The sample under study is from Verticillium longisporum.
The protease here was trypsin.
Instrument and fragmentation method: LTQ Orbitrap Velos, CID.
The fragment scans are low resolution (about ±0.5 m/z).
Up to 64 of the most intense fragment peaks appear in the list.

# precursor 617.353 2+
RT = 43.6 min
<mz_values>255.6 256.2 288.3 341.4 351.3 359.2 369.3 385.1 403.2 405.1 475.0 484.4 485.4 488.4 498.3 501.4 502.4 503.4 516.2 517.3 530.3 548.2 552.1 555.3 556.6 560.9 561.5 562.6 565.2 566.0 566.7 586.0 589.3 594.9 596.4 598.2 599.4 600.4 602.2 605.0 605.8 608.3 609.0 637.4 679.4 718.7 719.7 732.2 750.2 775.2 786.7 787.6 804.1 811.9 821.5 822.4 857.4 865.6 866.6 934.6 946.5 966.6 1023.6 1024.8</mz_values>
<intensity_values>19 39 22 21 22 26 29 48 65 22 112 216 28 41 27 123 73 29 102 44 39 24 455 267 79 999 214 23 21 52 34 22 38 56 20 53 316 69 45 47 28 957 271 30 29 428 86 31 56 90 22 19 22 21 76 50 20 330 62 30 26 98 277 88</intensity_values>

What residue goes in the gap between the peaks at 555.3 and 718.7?
Gap: 163.4 | Match: tyrosine (Y) | Residue mass: 163.1

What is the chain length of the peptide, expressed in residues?
11 amino acid residues.

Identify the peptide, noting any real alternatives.
IPGTFYAPVLR
How sure: 99%

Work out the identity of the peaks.
560.9 y10^2
608.3 prec-H2O^2
552.1 y10-H2O^2
718.7 y6
865.6 y7
1023.6 y9
555.3 y5
484.4 y4
475.0 y8-H2O^2
516.2 b5
966.6 y8
1024.8 y9 isotope
719.7 y6 isotope
866.6 y7 isotope
517.3 b5 isotope
679.4 b6
485.4 y4 isotope
498.3 b5-H2O
946.5 b9
351.3 b4-H2O
288.3 y2
341.4 a4

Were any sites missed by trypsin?
No, none.

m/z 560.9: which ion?
m/z 560.9 represents y10^2, namely the last 10 residues (PGTFYAPVLR), charge 2+.